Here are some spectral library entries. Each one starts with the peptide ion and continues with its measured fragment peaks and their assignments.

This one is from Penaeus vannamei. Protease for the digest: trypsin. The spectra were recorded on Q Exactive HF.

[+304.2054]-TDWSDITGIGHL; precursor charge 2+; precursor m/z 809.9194
m=110.071 i=1000 imm. H; m=133.042 i=73; m=136.075 i=501
m=139.086 i=116; m=141.093 i=205; m=143.098 i=90
m=145.099 i=127; m=147.109 i=197; m=149.116 i=120
m=156.076 i=103; m=157.097 i=104; m=159.091 i=189 imm. W
m=159.104 i=90; m=163.097 i=102; m=163.110 i=141
m=167.093 i=184; m=169.096 i=69; m=175.119 i=154
m=183.148 i=68; m=195.087 i=360; m=201.124 i=93
m=201.183 i=277; m=203.183 i=275; m=205.189 i=165
m=219.193 i=211; m=221.194 i=242; m=223.199 i=128
m=237.122 i=183; m=251.149 i=122 y2-18; m=252.133 i=83
m=253.078 i=409; m=265.118 i=72; m=269.160 i=441 y2
m=291.145 i=101; m=305.206 i=206; m=308.168 i=88 y3-18
m=313.120 i=85; m=323.216 i=114; m=326.180 i=345 y3
m=404.276 i=70; m=406.253 i=79 b1; m=418.290 i=83
m=434.246 i=163; m=443.175 i=73; m=451.313 i=375
m=496.290 i=109 y5; m=521.280 i=406 b2; m=548.367 i=201
m=597.336 i=107 y6; m=636.321 i=94; m=707.361 i=63 b3
m=749.408 i=99; m=807.462 i=76; m=818.425 i=68
m=836.435 i=185; m=909.418 i=377 b5; m=1004.516 i=73 b6-18
m=1022.505 i=85 b6; m=1105.550 i=83 b7-18; m=1162.561 i=70 b8-18
m=1180.566 i=189 b8; m=1293.642 i=74 b9; m=1314.631 i=68
m=1350.683 i=136 b10
Chance of being right: 0.99

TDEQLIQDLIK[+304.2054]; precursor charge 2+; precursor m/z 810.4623
m=101.071 i=96 imm. Q; m=102.055 i=81 imm. E; m=110.072 i=137
m=129.066 i=71; m=136.076 i=181; m=139.087 i=80
m=141.093 i=99; m=143.099 i=137; m=145.099 i=178
m=145.110 i=83; m=147.111 i=83; m=149.117 i=62
m=160.087 i=73; m=163.111 i=73; m=171.076 i=67
m=175.120 i=115; m=189.087 i=72 a2; m=197.129 i=76
m=201.183 i=389; m=203.183 i=137; m=205.191 i=103
m=215.139 i=63; m=217.082 i=293 b2; m=219.193 i=411
m=221.194 i=112; m=223.201 i=101; m=240.098 i=180 internal-EQ-18
m=242.150 i=105 internal-QL; m=245.077 i=105 internal-DE; m=253.079 i=357
m=255.086 i=104; m=258.109 i=265 internal-EQ; m=305.210 i=182 whole tag
m=326.170 i=88; m=346.124 i=260 b3; m=353.185 i=75 internal-EQL-18
m=357.177 i=100 internal-IQD; m=363.150 i=134; m=371.195 i=73 internal-EQL
m=373.134 i=142 internal-DEQ; m=441.200 i=68; m=451.316 i=1000 y1
m=456.170 i=103 b4-18; m=468.276 i=65; m=474.183 i=352 b4
m=486.220 i=70 internal-DEQL; m=508.340 i=68; m=542.247 i=124
m=559.270 i=90 a5; m=564.400 i=338 y2; m=569.259 i=130 b5-18
m=570.246 i=92 b5-17; m=587.268 i=325 b5; m=677.489 i=231 y3
m=696.387 i=249; m=766.408 i=66; m=792.520 i=243 y4
m=793.513 i=62; m=902.560 i=80 y5-18; m=903.546 i=176 y5-17
m=920.573 i=284 y5; m=1011.491 i=67; m=1033.659 i=288 y6
m=1146.749 i=66 y7
Chance of being right: 0.99

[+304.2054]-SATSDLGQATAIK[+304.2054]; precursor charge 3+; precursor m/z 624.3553
m=101.071 i=110 imm. Q; m=110.071 i=405; m=136.075 i=116
m=139.086 i=75; m=141.093 i=235; m=143.101 i=104
m=143.110 i=70; m=145.099 i=204; m=145.112 i=77
m=147.110 i=234; m=149.116 i=92; m=153.108 i=62
m=155.081 i=67; m=159.104 i=79; m=161.111 i=54
m=163.111 i=114; m=173.091 i=64; m=175.119 i=148
m=186.087 i=143; m=201.182 i=410; m=203.183 i=303
m=205.190 i=135; m=219.192 i=373; m=221.194 i=358
m=223.200 i=118; m=226.119 i=58; m=253.078 i=99
m=305.207 i=243; m=323.219 i=161; m=340.152 i=102
m=358.161 i=130; m=374.688 i=83; m=383.691 i=83
m=392.238 i=105 b1; m=420.235 i=163; m=427.183 i=56
m=440.231 i=103; m=445.194 i=58; m=451.312 i=1000 y1
m=463.275 i=126 b2; m=468.747 i=78; m=557.279 i=90
m=557.624 i=71; m=557.821 i=55; m=564.399 i=386 y2
m=568.293 i=98; m=614.376 i=146; m=615.358 i=167
m=635.434 i=196 y3; m=680.877 i=57; m=681.375 i=59
m=715.418 i=67; m=736.482 i=176 y4; m=742.426 i=56
m=766.381 i=672 b5; m=802.451 i=60; m=807.521 i=74 y5
m=879.469 i=214 b6; m=880.483 i=75; m=936.487 i=177 b7
m=942.546 i=58; m=944.516 i=126; m=945.506 i=97
m=1064.542 i=89 b8
Chance of being right: 0.99

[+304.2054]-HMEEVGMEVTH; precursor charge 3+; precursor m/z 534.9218
m=102.055 i=115 imm. E; m=104.053 i=325 imm. M; m=110.071 i=1000 imm. H
m=136.075 i=183; m=141.093 i=157; m=143.098 i=154
m=145.099 i=204; m=147.109 i=99; m=149.044 i=100
m=153.109 i=123; m=156.076 i=935 y1; m=157.097 i=163 internal-VG
m=158.080 i=367; m=158.106 i=88; m=159.104 i=195
m=160.087 i=327; m=161.110 i=124; m=162.094 i=86
m=163.097 i=102; m=163.111 i=168; m=167.055 i=152
m=175.119 i=283; m=201.123 i=82 internal-VT; m=201.182 i=252
m=203.183 i=121; m=207.641 i=89; m=219.194 i=223
m=221.194 i=128; m=221.637 i=538 b1^2; m=239.116 i=151 y2-18
m=253.079 i=109; m=257.123 i=363 y2; m=261.090 i=112 internal-ME
m=263.105 i=91; m=281.050 i=100; m=287.157 i=129 b2^2
m=299.061 i=716; m=305.209 i=227 whole tag; m=318.110 i=99 internal-GME
m=321.200 i=284; m=323.218 i=82; m=337.682 i=83
m=344.975 i=87; m=350.138 i=84; m=351.678 i=367 b3^2
m=356.191 i=92 y3; m=359.028 i=90; m=414.274 i=150 a1
m=415.035 i=228; m=416.200 i=364 b4^2; m=417.183 i=82
m=432.793 i=156; m=434.286 i=212; m=442.269 i=549 b1
m=451.313 i=259; m=483.804 i=587; m=485.235 i=92 y4
m=494.244 i=332 b6^2; m=533.321 i=95; m=637.363 i=134
m=673.295 i=117 y6; m=750.451 i=123; m=766.361 i=88
m=987.485 i=83 b6
Chance of being right: 0.99